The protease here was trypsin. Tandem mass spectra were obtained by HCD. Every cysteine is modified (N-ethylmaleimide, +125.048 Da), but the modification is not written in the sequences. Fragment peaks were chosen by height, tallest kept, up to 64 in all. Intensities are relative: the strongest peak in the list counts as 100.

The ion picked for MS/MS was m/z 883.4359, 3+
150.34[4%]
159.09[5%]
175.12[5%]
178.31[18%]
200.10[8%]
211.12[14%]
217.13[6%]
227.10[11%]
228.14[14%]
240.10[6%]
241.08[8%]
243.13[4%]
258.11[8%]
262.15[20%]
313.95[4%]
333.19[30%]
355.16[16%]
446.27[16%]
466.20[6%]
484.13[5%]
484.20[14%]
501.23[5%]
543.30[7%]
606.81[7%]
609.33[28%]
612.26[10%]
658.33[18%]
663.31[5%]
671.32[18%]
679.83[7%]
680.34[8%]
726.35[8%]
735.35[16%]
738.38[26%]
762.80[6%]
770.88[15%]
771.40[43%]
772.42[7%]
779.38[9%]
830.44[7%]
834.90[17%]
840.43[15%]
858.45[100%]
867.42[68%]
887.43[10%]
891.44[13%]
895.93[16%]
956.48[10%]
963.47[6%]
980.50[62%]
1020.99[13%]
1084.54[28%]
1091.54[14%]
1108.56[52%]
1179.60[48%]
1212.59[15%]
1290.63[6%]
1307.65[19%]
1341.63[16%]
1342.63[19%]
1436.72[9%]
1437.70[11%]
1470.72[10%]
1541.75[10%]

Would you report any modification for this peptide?
The answer is no.

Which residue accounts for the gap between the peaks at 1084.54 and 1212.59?
The match is glutamine (Q): gap 128.05, residue mass 128.06.

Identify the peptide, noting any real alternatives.
ARPFADLSPEQEQAQLEEYLASR [99%]

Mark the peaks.
ion	m/z
y1+	175.12
internal QA	200.10
b2-NH3+	211.12
internal PE	227.10
b2+	228.14
internal EQ-H2O	240.10
internal EQ	258.11
y2+	262.15
y3+	333.19
internal PEQ	355.16
y4+	446.27
internal PEQE	484.20
b5+	543.30
b11++	606.81
y5+	609.33
internal PEQEQ	612.26
b6+	658.33
b12++	671.32
b13-H2O++	726.35
b13++	735.35
y6+	738.38
b14++	770.88
b15++	834.90
b8-H2O+	840.43
b8+	858.45
y7+	867.42
b16++	891.44
y15++	895.93
y8-NH3+	963.47
y8+	980.50
b10+	1084.54
y9-NH3+	1091.54
y9+	1108.56
y10+	1179.60
b11+	1212.59
y11-NH3+	1290.63
y11+	1307.65
b12+	1341.63
b12+ iso1	1342.63

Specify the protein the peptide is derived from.
BY PROTMAP: gi|342320593|gb|EGU12533.1| Ribosome biogenesis protein tsr1 [Rhodotorula glutinis ATCC 204091] (FGENESH: predicted gene_12.9, A0A0K3CM15, Rhodotorula toruloides), residues 903 to 925 (not unique: other genes encoding it, 3).

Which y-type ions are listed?
y1, y2, y3, y4, y5, y6, y7, y8, y9, y10, y11 and y15.